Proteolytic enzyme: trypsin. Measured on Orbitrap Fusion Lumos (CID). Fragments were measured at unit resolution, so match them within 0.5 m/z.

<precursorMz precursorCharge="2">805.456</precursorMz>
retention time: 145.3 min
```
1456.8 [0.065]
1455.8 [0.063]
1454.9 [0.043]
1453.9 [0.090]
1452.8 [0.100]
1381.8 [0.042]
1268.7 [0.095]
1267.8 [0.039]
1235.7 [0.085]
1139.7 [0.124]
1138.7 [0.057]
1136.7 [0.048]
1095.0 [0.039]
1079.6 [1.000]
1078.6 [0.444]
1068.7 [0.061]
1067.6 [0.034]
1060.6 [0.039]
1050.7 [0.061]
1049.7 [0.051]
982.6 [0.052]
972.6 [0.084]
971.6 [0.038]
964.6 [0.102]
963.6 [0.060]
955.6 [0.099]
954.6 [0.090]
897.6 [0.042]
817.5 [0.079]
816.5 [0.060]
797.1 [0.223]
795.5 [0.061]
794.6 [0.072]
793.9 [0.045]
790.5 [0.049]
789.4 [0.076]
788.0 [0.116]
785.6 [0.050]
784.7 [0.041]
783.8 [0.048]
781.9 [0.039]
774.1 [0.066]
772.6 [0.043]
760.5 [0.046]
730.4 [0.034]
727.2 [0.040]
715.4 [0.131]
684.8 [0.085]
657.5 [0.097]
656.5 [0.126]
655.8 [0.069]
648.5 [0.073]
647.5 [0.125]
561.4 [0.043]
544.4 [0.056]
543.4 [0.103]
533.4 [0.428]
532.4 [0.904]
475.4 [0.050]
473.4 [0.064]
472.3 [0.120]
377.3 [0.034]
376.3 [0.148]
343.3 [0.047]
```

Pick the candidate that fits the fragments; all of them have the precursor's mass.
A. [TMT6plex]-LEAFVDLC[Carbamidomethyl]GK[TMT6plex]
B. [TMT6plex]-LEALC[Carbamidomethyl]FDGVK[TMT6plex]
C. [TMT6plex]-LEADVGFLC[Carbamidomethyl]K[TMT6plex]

Answer: B
The matched b and y ions number 8 for A, 16 for B and 7 for C.

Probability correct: 0.99
Fragment annotation:
| m/z | ion |
|---|---|
| 532.4 | y3 |
| 1078.6 | b7 |
| 533.4 | y3 13C |
| 376.3 | y1 |
| 656.5 | b4 |
| 647.5 | y4 |
| 472.3 | b2 |
| 543.4 | b3 |
| 954.6 | y6 |
| 794.6 | y5 |
| 816.5 | b5 |
| 963.6 | b6 |
| 1138.7 | y8 |
| 1049.7 | y7-H2O |
| 475.4 | y2 |
| 343.3 | b1 |
| 1060.6 | b7-H2O |
| 1267.8 | y9 |
| 377.3 | y1 13C |
| 1067.6 | y7 |